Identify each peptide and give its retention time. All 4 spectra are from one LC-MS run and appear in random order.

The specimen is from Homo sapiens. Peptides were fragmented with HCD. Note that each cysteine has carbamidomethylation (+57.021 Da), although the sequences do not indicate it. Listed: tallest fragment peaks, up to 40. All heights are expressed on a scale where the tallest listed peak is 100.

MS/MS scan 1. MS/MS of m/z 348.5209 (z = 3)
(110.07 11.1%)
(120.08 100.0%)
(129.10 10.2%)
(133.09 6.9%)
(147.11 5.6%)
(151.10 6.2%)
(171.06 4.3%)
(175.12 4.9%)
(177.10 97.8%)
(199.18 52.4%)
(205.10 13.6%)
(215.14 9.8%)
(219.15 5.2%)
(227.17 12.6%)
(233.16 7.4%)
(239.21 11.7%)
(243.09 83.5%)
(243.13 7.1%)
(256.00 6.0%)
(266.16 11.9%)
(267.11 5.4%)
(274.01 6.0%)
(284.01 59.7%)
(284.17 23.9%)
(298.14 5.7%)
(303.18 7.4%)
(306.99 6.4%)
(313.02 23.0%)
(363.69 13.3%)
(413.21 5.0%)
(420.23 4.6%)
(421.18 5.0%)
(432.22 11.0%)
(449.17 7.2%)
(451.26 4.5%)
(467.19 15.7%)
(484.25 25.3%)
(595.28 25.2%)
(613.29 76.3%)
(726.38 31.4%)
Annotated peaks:
- y1 +K, 147.11
- y2 +H, 284.17
- y3 +E, 413.21
- y4 +A, 484.25
- y5 +E, 613.29
- y6 +I, 726.38
- y6++, 363.69
- y7++ +I, 420.23
- b2 +GF, 205.10
- y1-H2O, 129.10
- y2-H2O, 266.16
- y5-H2O, 595.28
- y5-H2O++, 298.14
- a2, 177.10
- internal II-CO, 199.18
- internal IE-CO, 215.14
- internal II, 227.17
- internal IE, 243.13
- internal EH, 267.11
- internal EAEH, 467.19
- imm H, 110.07
- imm F, 120.08
Candidate sequences: {"GFIIEAEHK": "99%"}
RT: 34.4 min

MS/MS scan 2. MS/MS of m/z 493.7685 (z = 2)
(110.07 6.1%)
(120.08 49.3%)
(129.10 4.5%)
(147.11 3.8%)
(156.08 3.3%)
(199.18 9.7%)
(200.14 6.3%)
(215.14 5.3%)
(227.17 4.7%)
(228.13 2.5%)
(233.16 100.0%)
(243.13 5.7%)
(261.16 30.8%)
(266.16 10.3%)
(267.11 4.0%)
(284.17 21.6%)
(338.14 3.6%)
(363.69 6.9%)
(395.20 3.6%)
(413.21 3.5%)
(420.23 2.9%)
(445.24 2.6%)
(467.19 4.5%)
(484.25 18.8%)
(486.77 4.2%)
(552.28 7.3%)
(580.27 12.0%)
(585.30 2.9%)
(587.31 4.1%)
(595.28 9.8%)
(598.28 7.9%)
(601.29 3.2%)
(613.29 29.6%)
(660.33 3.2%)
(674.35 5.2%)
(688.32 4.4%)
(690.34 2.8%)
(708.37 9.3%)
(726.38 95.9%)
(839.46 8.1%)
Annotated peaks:
- y1 +K, 147.11
- y2 +H, 284.17
- y3 +E, 413.21
- y4 +A, 484.25
- y5 +E, 613.29
- y6 +I, 726.38
- y6++, 363.69
- y7 +I, 839.46
- y7++, 420.23
- b2 +FI, 261.16
- y1-H2O, 129.10
- y2-H2O, 266.16
- y3-H2O, 395.20
- y5-H2O, 595.28
- y6-H2O, 708.37
- a2, 233.16
- internal II-CO, 199.18
- internal IE-CO, 215.14
- internal II, 227.17
- internal IE, 243.13
- internal AEH, 338.14
- internal EAEH, 467.19
- imm H, 110.07
- imm F, 120.08
Candidate sequences: {"FIIEAEHK": "99%"}
RT: 35.7 min

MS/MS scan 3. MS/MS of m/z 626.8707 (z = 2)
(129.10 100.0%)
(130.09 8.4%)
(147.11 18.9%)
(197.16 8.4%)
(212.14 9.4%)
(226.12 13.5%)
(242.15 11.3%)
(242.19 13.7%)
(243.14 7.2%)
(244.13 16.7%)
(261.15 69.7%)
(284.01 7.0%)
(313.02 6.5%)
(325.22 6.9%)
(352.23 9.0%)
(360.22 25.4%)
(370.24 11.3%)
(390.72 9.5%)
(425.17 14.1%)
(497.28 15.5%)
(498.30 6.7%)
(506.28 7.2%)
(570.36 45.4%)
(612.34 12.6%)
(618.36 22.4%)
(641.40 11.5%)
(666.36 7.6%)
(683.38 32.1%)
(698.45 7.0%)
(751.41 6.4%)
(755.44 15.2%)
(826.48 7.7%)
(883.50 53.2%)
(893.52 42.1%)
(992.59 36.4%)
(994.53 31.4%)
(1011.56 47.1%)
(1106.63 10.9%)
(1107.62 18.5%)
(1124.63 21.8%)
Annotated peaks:
- y1 +K, 147.11
- y2 +N, 261.15
- y3 +V, 360.22
- y5 +PL, 570.36
- y6 +A, 641.40
- y7 +N, 755.44
- y8 +A, 826.48
- y9 +G, 883.50
- y10 +Q, 1011.56
- y10++, 506.28
- y11 +I, 1124.63
- b2 +KI, 242.19
- b3 +Q, 370.24
- b5 +GA, 498.30
- b7 +NA, 683.38
- b8++ +P, 390.72
- b9 +L, 893.52
- b10 +V, 992.59
- b11 +N, 1106.63
- y1-H2O, 129.10
- y1-NH3, 130.09
- y2-H2O, 243.14
- y2-NH3, 244.13
- y10-NH3, 994.53
- y11-NH3, 1107.62
- b3-H2O, 352.23
- b7-NH3, 666.36
- prec-NH3++, 618.36
- internal IQ, 242.15
Candidate sequences: {"KIQGANAPLVNK": "99%"}
RT: 26.8 min

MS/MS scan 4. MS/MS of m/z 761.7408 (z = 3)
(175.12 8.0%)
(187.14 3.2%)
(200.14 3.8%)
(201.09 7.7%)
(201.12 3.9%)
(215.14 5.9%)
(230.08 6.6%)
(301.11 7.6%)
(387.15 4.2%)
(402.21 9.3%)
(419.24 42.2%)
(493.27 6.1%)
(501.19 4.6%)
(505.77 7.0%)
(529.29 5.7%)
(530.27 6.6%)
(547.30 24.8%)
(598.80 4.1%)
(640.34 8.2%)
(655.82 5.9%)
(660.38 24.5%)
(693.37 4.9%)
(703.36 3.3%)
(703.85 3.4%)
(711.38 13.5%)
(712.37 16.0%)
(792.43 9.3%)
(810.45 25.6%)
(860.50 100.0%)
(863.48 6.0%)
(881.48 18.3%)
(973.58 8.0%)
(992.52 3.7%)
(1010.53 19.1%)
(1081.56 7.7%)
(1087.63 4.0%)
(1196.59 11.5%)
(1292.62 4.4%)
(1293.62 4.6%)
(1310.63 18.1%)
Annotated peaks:
- y1 +R, 175.12
- y3 +PF, 419.24
- y4 +Q, 547.30
- y5 +L, 660.38
- y7 +VT, 860.50
- y8 +I, 973.58
- y9 +N, 1087.63
- b4, 493.27
- b5 +F, 640.34
- b6 +A, 711.38
- b7 +V, 810.45
- b8 +A, 881.48
- b9 +E, 1010.53
- b9++, 505.77
- b10 +A, 1081.56
- b11 +D, 1196.59
- b11++, 598.80
- b12 +N, 1310.63
- b12++, 655.82
- b13++ +I, 712.37
- y3-NH3, 402.21
- y4-H2O, 529.29
- y4-NH3, 530.27
- b6-H2O, 693.37
- b7-H2O, 792.43
- b8-H2O, 863.48
- b9-H2O, 992.52
- b12-H2O, 1292.62
- b12-NH3, 1293.62
- b13-H2O++, 703.36
- b13-NH3++, 703.85
- a2, 215.14
- internal AE, 201.09
- internal VT, 201.12
- internal DN, 230.08
- internal ADN, 301.11
- internal AEAD, 387.15
Candidate sequences: {"EILHFAVAEADNIVTLQPFR": "99%"}
RT: 58.5 min